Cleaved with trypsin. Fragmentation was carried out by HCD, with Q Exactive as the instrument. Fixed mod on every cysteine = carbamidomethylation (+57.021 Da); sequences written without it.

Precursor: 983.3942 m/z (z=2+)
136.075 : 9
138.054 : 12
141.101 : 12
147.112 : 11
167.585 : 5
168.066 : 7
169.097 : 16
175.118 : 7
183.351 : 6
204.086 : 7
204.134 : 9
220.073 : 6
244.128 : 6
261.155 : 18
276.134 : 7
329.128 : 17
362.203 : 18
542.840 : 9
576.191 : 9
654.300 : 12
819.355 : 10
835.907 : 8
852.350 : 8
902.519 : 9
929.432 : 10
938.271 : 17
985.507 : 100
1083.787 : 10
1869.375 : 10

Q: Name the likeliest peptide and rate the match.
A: PACCSCSDVFQYETNK
How sure: confident

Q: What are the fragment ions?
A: 136.075 [immonium Y], 141.101 [a2], 147.112 [y1], 169.097 [b2], 244.128 [y2-NH3], 261.155 [y2], 276.134 [int. FQ], 329.128 [b3], 362.203 [y3], 576.191 [b5], 654.300 [y5], 929.432 [y7], 938.271 [b8]

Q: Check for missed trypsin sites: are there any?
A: The peptide contains none.